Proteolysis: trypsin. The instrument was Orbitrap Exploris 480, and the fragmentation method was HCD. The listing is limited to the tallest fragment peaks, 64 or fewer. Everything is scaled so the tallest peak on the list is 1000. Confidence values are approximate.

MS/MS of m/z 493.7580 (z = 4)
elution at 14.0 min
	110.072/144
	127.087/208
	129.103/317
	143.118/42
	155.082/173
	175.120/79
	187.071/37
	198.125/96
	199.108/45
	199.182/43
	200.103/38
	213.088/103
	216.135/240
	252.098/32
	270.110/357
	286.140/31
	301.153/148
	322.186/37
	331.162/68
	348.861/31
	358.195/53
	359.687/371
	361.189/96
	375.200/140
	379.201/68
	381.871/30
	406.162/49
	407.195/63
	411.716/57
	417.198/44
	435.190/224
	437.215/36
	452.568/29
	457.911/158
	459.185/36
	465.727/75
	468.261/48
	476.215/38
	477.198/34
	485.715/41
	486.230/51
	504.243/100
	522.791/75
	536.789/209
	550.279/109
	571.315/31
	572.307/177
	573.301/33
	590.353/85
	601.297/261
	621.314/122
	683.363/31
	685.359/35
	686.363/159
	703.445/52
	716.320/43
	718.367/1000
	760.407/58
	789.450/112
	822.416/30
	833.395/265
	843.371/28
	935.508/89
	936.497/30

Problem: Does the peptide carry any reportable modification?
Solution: The answer is no.

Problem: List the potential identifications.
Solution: RTIAENHLHALDPEAER
Confidence: 99%

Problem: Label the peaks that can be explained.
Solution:
* 175.120 = y1+ +R
* 375.200 = y3+ +AE
* 504.243 = y4+ +E
* 601.297 = y5+ +P
* 301.153 = y5++
* 716.320 = y6+ +D
* 685.359 = b6+
* 411.716 = b7++ +H
* 935.508 = b8+ +L
* 468.261 = b8++
* 536.789 = b9++ +H
* 358.195 = b9+++
* 572.307 = b10++ +A
* 381.871 = b10+++
* 686.363 = b12++ +LD
* 457.911 = b12+++
* 486.230 = y4-H2O+
* 437.215 = int(HALD)
* 110.072 = imm(H)

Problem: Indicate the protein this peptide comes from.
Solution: Transcriptional regulator (DEACI_2473, A0ABM9REX9), residues 205 to 221; the same sequence is also encoded elsewhere (other genes: 1).

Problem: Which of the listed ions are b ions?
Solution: b6, b7, b8, b9, b10 and b12.

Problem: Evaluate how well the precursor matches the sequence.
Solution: We calculate m/z 493.7553, so the error is +5.4 ppm.

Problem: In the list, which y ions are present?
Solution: y1, y3, y4, y5 and y6.